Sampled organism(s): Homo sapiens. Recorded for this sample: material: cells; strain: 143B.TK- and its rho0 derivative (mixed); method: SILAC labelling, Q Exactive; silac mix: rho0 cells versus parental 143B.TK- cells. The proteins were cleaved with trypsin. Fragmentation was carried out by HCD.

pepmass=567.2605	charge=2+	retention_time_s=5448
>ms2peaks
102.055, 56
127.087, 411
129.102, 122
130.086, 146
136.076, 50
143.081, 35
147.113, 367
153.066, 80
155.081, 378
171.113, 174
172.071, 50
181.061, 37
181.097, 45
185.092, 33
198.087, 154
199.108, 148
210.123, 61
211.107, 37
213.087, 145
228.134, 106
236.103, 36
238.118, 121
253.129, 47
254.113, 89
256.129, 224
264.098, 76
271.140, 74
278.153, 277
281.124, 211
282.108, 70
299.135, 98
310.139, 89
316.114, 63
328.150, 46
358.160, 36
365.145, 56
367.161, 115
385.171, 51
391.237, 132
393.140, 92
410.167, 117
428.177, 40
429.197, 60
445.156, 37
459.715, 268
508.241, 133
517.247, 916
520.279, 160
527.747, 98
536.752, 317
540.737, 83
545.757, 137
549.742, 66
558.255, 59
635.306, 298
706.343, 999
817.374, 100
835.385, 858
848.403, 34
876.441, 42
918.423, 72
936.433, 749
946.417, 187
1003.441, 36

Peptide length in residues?
10 residues in total.

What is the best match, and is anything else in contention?
(carb)-GPTEADELMK
P(correct): 99%

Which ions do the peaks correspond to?
102.055 (imm E) | 129.102 (y1-H2O+) | 130.086 (y1-NH3+) | 147.113 (y1+) | 171.113 (int. PT-CO) | 181.097 (int. PT-H2O) | 198.087 (b2+) | 199.108 (int. PT) | 271.140 (a3+) | 278.153 (y2+) | 281.124 (b3-H2O+) | 299.135 (b3+) | 310.139 (int. PTE-H2O) | 316.114 (int. EAD) | 328.150 (int. PTE) | 358.160 (int. DEL) | 391.237 (y3+) | 410.167 (b4-H2O+) | 428.177 (b4+) | 429.197 (int. ADEL) | 445.156 (int. EADE) | 459.715 (y8-H2O++) | 508.241 (y9-H2O++) | 517.247 (y9++) | 520.279 (y4+) | 558.255 (parent-H2O++) | 635.306 (y5+) | 706.343 (y6+) | 817.374 (y7-H2O+) | 835.385 (y7+) | 918.423 (y8-H2O+) | 936.433 (y8+)

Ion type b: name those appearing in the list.
b2, b3 and b4.

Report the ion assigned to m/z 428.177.
Peak m/z 428.177 -> b4+: the first 4 residues (GPTE), charge 1+.